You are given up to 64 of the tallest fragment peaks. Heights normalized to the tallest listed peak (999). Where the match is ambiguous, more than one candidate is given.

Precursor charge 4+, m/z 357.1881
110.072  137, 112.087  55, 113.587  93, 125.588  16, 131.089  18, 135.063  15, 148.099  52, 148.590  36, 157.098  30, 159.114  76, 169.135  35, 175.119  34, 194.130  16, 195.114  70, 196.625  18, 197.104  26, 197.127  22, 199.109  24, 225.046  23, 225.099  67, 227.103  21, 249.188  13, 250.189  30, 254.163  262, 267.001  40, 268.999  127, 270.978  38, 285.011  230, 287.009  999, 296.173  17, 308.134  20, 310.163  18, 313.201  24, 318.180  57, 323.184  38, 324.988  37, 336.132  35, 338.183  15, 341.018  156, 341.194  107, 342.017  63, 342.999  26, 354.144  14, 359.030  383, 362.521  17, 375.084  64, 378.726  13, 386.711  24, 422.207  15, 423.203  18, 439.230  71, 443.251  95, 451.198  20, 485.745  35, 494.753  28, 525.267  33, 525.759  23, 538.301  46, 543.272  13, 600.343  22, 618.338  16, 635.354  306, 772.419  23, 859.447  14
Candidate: RPSPESHPVTYR 0.99
Modifications: none
Explained intensity: 31%
Bond coverage: 10 of 11
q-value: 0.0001
From protein: Small ribosomal subunit protein mS35 (RSM24, Q03976)
Observed mass: 1424.723 Da
Stretches of unproven order: R1-P2
Explained peaks: y1 +R at 175.119, y2 +Y at 338.183, y3 +T at 439.230, y4 +V at 538.301, y5 +P at 635.354, y5 2+ at 318.180, y6 +H at 772.419, y6 2+ at 386.711, y7 +S at 859.447, y8 2+ +E at 494.753, y9 2+ +P at 543.272, y9 3+ at 362.521, b2 +RP at 254.163, b3 +S at 341.194, y3-NH3 at 422.207, b3-H2O at 323.184, b9-NH3 2+ at 485.745, a3 at 313.201, ESH-H2O internal at 336.132, ESH internal at 354.144, PESH internal at 451.198, Imm-H at 110.072, Imm-R-NH3 at 112.087

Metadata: The sample material stems from Saccharomyces cerevisiae. Conditions of this sample: material: mitochondria; genotype: wild type; method: Orbitrap Exploris 480, DDA positive mode. Digestion was done with trypsin. Fragment ions were generated by HCD.